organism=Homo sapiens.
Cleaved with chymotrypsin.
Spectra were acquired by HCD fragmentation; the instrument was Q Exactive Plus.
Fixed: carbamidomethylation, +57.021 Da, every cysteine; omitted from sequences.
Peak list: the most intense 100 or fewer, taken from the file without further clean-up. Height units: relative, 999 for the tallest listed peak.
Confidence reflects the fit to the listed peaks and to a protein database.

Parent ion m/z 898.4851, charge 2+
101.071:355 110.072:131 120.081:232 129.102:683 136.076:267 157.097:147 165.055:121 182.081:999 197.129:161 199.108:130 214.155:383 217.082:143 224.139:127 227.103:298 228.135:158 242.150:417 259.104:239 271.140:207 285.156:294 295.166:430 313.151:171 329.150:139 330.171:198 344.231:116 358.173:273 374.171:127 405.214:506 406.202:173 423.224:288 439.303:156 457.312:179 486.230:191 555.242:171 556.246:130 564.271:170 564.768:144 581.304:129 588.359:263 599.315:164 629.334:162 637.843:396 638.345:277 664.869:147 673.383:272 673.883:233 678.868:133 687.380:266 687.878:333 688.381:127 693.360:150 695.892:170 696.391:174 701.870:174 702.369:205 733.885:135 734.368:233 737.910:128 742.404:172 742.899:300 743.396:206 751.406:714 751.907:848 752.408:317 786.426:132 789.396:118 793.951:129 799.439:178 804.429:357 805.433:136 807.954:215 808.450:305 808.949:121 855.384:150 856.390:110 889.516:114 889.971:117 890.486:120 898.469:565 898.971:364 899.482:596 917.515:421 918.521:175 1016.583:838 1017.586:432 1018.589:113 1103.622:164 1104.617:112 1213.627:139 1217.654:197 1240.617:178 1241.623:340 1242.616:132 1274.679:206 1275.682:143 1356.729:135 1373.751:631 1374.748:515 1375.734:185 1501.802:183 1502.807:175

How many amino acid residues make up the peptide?
16 residues in total.

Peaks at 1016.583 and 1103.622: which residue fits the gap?
The separation is 87.039, consistent with serine (S) at residue mass 87.032.

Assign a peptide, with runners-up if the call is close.
KSKIMSELVSNGVQIY
Estimated probability: 0.99

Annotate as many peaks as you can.
101.071: immonium Q
129.102: int GV-CO
136.076: immonium Y
157.097: int GV
182.081: y1
199.108: b2-NH3
214.155: int QI-CO
217.082: int SE
228.135: int VQ
242.150: int QI
259.104: int SNG
271.140: int NGV
285.156: int GVQ
295.166: y2
344.231: b3
358.173: int VSNG
405.214: y3-H2O
406.202: y3-NH3
423.224: y3
439.303: b4-H2O
457.312: b4
588.359: b5
629.334: b12-NH3^2+
637.843: b12^2+
638.345: b12^2+ isotope
678.868: b13-NH3^2+
687.380: b13^2+
687.878: b13^2+ isotope
688.381: b13^2+ 2nd isotope
693.360: y6
742.404: b14-H2O^2+
742.899: b14-NH3^2+
743.396: b14-NH3^2+ isotope
751.406: b14^2+
751.907: b14^2+ isotope
752.408: b14^2+ 2nd isotope
786.426: b7-H2O
799.439: b15-NH3^2+
804.429: b7
805.433: b7 isotope
807.954: b15^2+
808.450: b15^2+ isotope
808.949: b15^2+ 2nd isotope
889.516: a8
889.971: precursor-NH3^2+
917.515: b8
918.521: b8 isotope
1016.583: b9
1017.586: b9 isotope
1018.589: b9 2nd isotope
1103.622: b10
1104.617: b10 isotope
1217.654: b11
1274.679: b12
1275.682: b12 isotope
1356.729: b13-NH3
1373.751: b13
1374.748: b13 isotope
1501.802: b14
1502.807: b14 isotope

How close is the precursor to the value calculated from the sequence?
Error +0.4 ppm vs. calculated m/z 898.4848.

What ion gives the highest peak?
What appears at m/z 182.081 is y1, namely the last residue (Y), charge 1+.

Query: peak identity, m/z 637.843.
The signal at m/z 637.843 is annotated b12^2+: the first 12 residues (KSKIMSELVSNG), charge 2+.

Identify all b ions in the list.
b3, b4, b5, b7, b8, b9, b10, b11, b12, b13, b14 and b15.